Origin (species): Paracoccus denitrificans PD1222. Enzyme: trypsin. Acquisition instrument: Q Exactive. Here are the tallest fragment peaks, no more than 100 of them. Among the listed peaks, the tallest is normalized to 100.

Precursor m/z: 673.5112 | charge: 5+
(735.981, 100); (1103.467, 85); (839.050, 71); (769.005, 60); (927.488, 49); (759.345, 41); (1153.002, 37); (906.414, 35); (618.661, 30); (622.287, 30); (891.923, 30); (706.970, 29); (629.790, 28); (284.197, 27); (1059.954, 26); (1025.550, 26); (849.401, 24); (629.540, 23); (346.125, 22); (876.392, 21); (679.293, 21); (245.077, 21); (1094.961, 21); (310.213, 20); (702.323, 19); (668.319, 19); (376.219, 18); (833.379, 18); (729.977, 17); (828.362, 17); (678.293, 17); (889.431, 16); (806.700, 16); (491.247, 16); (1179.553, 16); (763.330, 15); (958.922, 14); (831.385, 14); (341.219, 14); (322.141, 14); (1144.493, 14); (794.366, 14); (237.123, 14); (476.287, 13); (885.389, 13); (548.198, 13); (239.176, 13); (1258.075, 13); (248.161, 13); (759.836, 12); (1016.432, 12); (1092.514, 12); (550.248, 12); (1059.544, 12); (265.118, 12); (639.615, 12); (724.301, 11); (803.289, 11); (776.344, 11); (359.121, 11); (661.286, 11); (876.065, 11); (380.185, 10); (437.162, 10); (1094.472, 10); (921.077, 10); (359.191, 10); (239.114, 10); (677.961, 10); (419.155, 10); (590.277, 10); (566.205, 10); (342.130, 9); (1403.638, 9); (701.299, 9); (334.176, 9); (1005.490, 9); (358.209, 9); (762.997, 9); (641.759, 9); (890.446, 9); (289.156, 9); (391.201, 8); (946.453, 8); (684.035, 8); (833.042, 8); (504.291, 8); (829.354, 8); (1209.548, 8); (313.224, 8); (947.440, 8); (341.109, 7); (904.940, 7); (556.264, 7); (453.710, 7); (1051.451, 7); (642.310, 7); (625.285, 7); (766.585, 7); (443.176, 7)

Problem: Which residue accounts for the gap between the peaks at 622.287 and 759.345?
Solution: The peaks are 137.058 apart, matching histidine (H) with residue mass 137.059.

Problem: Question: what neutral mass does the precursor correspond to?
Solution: Neutral mass: 3362.520 Da; formula: (m/z − 1.00728) × 5.

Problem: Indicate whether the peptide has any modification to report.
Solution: No, nothing to report.

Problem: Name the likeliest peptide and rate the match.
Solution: GILGYTDEPLVSSDFNHDSHSSVFHMDQTK [almost certain]

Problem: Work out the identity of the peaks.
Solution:
- y4-H2O++, 237.123
- int. DE, 245.077
- y2, 248.161
- int. YT, 265.118
- b3, 284.197
- int. PLV, 310.213
- a4, 313.224
- int. GYT, 322.141
- int. LGY, 334.176
- b4, 341.219
- int. DEP, 342.130
- int. TDE, 346.125
- y3-H2O, 358.209
- y3-NH3, 359.191
- y3, 376.219
- int. TDEP, 443.176
- y7++, 453.710
- y4, 491.247
- y10++, 590.277
- y5, 622.287
- y16+++, 639.615
- y17+++, 677.961
- y17+++ isotope, 678.293
- y12++, 702.323
- y18+++, 706.970
- y19+++, 735.981
- y6, 759.345
- y13++, 759.836
- y20+++, 769.005
- y21+++, 806.700
- y14++, 828.362
- b8-H2O, 831.385
- y22+++, 839.050
- b8, 849.401
- y15++, 885.389
- y7, 906.414
- b9, 946.453
- y16++, 958.922
- y8, 1005.490
- y17++, 1016.432
- b10, 1059.544
- y18++, 1059.954
- y9, 1092.514
- y19-H2O++, 1094.472
- y19-NH3++, 1094.961
- y19++, 1103.467
- y20-NH3++, 1144.493
- y20++, 1153.002
- y10, 1179.553
- y21++, 1209.548
- y22++, 1258.075
- y12, 1403.638

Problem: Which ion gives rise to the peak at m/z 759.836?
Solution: The m/z 759.836 peak is y13++, meaning the last 13 residues (DSHSSVFHMDQTK), charge 2+.

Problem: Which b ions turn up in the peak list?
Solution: b3, b4, b8, b9 and b10.